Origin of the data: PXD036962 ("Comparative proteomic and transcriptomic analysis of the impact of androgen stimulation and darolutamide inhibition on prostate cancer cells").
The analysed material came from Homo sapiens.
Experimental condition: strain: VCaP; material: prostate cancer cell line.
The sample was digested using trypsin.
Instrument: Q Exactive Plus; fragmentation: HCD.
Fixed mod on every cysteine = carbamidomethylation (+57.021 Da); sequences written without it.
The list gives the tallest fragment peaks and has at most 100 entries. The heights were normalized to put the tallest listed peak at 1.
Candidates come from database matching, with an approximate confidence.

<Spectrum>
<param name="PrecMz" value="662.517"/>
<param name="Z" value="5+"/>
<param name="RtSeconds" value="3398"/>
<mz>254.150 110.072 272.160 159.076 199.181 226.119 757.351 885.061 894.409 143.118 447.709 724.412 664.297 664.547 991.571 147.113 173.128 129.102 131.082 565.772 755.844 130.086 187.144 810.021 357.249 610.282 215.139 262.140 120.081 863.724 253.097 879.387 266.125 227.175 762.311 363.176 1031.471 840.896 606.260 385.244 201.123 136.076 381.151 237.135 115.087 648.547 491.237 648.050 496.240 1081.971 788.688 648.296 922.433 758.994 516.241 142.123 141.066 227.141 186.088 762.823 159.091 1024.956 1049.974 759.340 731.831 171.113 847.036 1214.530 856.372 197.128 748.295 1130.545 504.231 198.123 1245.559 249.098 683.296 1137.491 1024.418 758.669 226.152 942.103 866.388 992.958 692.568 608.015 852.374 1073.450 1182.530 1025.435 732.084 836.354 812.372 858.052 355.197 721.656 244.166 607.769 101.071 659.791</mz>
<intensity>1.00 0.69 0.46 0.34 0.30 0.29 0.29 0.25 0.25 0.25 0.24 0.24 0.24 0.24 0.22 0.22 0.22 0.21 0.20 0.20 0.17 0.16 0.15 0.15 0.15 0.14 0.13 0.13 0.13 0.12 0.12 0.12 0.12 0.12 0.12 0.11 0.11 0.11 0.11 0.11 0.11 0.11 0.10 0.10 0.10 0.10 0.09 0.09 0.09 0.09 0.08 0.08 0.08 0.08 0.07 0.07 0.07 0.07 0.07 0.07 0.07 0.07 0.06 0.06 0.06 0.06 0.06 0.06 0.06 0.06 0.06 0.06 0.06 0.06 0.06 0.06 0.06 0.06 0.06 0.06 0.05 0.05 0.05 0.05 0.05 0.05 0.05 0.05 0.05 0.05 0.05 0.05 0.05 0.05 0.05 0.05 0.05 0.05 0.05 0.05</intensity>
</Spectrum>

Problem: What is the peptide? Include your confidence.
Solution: ASLLTGLPQHQN[Deamidated]GM[Oxidation]YGLHQDVHHFNSFDK
Match probability: 90%
Alternative assignments: nothing close

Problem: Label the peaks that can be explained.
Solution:
imm. Q	101.071
imm. H	110.072
imm. F	120.081
y1-18	129.102
y1-17	130.086
a2	131.082
imm. Y	136.076
b2-18	141.066
internal-GL-28	143.118
y1	147.113
b2	159.076
internal-GL	171.113
internal-SL-28	173.128
internal-LT-28	187.144
internal-LT-18	197.128
internal-PQ-28	198.123
internal-LL-28	199.181
internal-SL	201.123
internal-LT	215.139
internal-PQ	226.119
internal-LL	227.175
internal-VH	237.135
a3	244.166
b3-18	254.150
y2	262.140
internal-QH	266.125
b3	272.160
a4	357.249
internal-PQH	363.176
internal-HQN[Deamidated]	381.151
b4	385.244
y7^2+	447.709
internal-PQHQ	491.237
y4	496.240
y12^3+	504.231
y8^2+	516.241
y9^2+	565.772
internal-PQHQN[Deamidated]	606.260
y5	610.282
y16^3+	664.297
y18^3+	721.656
y12^2+	755.844
y6	757.351
y20^3+	810.021
y14^2+	840.896
y22^3+	885.061
y7	894.409
y15^2+	922.433
y8	1031.471
y18-64^2+	1049.974
y18-17^2+	1073.450
y18^2+	1081.971
y9	1130.545
y19-17^2+	1137.491
y20-64^2+	1182.530
y20^2+	1214.530
y10	1245.559

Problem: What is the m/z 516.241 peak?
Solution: The ion y8^2+ gives the peak at m/z 516.241; it corresponds to the last 8 residues (HHFNSFDK), charge 2+.

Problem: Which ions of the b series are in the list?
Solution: b2, b3 and b4.

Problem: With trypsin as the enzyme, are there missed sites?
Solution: No, none.

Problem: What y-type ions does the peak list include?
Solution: y1, y2, y4, y5, y6, y7, y8, y9, y10, y12, y14, y15, y16, y18, y20 and y22.